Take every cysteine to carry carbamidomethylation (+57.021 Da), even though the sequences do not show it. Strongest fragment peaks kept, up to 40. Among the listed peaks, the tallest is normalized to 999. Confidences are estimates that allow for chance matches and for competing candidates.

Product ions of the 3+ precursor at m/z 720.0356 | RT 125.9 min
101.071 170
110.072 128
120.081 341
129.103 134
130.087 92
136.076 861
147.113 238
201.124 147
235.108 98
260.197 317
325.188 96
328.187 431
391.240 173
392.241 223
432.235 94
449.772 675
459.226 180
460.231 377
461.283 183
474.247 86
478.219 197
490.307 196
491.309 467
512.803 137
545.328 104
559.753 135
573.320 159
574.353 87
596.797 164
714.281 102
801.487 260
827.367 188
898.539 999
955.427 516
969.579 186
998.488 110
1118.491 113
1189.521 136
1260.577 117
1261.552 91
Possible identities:
- FAEHNDLQYAAPGGLIGVGTK, 0.90
Modified residues: none
Chemical formula: C97H148N26O30
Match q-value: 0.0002
Specificity: one end was not made by the enzyme
Residues whose order the peaks leave open: F1-D6, G13-L15, I16-T20
Assigned peaks: 898.539: y10; 136.076: Imm-Y; 449.772: y10(2+); 955.427: b8; 120.081: Imm-F; 801.487: y9; 147.113: y1; 392.241: y9-H2O(2+); 478.219: b8(2+); 827.367: b7; 969.579: y11; 101.071: Imm-Q; 1189.521: b10; 559.753: b9(2+); 129.103: y1-H2O; 110.072: Imm-H; 1260.577: b11; 1118.491: b9; 714.281: b6; 235.108: int(YA); 325.188: int(PGGL); 130.087: y1-NH3; 574.353: y6

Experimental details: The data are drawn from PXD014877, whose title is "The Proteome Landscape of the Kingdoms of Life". Sample conditions: organism: Gallus gallus; fraction: high-pH fraction 7. Peptides were produced with trypsin as the protease. Peptides were fragmented with HCD and the spectra were recorded on Q Exactive.